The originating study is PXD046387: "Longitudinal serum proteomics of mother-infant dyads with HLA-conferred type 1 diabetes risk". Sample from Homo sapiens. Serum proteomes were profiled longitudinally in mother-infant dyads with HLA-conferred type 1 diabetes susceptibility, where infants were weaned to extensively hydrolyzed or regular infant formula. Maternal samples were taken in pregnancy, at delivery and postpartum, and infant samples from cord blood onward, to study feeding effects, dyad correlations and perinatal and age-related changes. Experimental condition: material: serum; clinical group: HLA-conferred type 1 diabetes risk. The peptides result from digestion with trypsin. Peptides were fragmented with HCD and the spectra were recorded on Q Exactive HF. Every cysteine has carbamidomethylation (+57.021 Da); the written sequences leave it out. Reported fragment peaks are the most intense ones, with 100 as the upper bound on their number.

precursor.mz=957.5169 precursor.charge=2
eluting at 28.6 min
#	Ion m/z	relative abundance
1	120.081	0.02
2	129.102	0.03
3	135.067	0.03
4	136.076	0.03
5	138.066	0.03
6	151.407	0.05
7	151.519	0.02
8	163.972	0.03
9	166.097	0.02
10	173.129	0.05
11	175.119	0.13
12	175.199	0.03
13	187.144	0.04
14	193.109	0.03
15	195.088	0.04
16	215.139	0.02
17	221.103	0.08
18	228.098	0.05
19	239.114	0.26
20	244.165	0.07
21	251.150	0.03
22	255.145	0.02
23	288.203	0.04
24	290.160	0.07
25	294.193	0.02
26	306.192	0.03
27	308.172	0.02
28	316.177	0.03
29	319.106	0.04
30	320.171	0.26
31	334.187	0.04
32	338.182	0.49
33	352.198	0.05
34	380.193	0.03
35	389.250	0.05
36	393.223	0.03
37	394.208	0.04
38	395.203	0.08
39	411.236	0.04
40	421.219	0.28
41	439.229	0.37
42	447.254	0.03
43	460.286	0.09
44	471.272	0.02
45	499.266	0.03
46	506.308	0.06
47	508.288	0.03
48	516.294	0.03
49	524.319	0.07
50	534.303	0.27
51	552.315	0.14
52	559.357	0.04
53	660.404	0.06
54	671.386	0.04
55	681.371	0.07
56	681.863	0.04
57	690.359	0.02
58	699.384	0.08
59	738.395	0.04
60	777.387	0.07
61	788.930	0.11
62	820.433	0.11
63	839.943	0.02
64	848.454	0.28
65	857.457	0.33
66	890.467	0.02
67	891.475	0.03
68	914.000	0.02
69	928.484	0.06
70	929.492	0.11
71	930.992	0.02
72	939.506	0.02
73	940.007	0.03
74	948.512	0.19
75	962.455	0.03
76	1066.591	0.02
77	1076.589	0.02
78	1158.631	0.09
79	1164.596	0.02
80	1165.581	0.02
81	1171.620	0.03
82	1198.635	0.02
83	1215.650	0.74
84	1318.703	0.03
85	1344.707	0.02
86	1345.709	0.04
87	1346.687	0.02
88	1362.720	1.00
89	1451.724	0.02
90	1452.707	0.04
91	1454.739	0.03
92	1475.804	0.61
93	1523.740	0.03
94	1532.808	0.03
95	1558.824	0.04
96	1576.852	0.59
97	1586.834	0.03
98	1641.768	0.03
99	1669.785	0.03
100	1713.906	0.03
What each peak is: y1 = 175.119, y2 = 288.203, y3 = 389.250, y4 = 460.286, y5 = 559.357, y6 = 660.404, y7 = 820.433, y10 = 1158.631, y11 = 1215.650, y12 = 1362.720, y12 2+ = 681.863, y13 = 1475.804, y14 = 1576.852, y14 2+ = 788.930, y15 = 1713.906, y15 2+ = 857.457, y16 2+ = 914.000, b3 = 338.182, b4 = 439.229, b5 = 552.315, b6 = 699.384, b13 = 1454.739, y11-NH3 = 1198.635, y12-H2O = 1344.707, y15-H2O 2+ = 848.454, b3-H2O = 320.171, b4-H2O = 421.219, b5-H2O = 534.303, b6-H2O = 681.371, b10-H2O = 1076.589, a2 = 173.129, a4 = 411.236, a5 = 524.319, a6 = 671.386, p-H2O 2+ = 948.512, int. TL-CO = 187.144, int. TL = 215.139, int. HT-H2O = 221.103, int. HT = 239.114, int. LH = 251.150, int. LHT-H2O = 334.187, int. LHT = 352.198, int. HTLF = 499.266, imm F = 120.081
Likeliest peptide: SLHTLFGD[Dehydrated]KLCTVATLR (0.85)
Mods: dehydration on D8
Formula: C85H140N24O24S
Calculated monoisotopic mass: 1913.0193 Da
Precursor mass error: -0.0 ppm
Matched intensity: 79%
Bond coverage: 14 of 16
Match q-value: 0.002
Residues the ladder does not order: D8-L10